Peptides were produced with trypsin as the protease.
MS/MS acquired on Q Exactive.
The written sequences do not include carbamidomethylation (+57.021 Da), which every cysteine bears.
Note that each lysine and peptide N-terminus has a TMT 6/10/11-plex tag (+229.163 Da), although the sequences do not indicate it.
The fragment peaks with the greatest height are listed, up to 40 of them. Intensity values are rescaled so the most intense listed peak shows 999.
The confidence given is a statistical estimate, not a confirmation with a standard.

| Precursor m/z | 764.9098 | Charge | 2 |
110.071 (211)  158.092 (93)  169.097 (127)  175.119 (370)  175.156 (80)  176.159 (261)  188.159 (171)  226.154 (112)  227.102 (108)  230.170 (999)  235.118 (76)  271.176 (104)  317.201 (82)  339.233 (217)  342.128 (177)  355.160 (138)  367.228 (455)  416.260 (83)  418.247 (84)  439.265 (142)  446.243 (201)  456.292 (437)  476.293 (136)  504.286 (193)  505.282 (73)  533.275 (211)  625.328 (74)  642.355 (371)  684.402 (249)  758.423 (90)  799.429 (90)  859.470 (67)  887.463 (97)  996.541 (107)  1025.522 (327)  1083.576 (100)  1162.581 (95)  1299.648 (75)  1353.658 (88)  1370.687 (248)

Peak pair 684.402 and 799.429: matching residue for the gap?
Observed 115.027, residue mass 115.027, matched to aspartate (D).

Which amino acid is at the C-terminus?
That is arginine (R).

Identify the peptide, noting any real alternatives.
HHPEDVEPALR
How sure: very strong

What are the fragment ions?
110.07 (Imm-H); 158.09 (y(1)-NH3); 169.10 (int PA); 175.12 (y(1)); 227.10 (int PE); 230.17 (tag ion); 235.12 (int HP); 271.18 (y(2)-NH3); 339.23 (a(1)); 342.13 (int PED); 367.23 (b(1)); 439.27 (y(4)-NH3); 456.29 (y(4)); 476.29 (a(2)); 504.29 (b(2)); 684.40 (y(6)); 799.43 (y(7)); 1025.52 (y(9)); 1162.58 (y(10))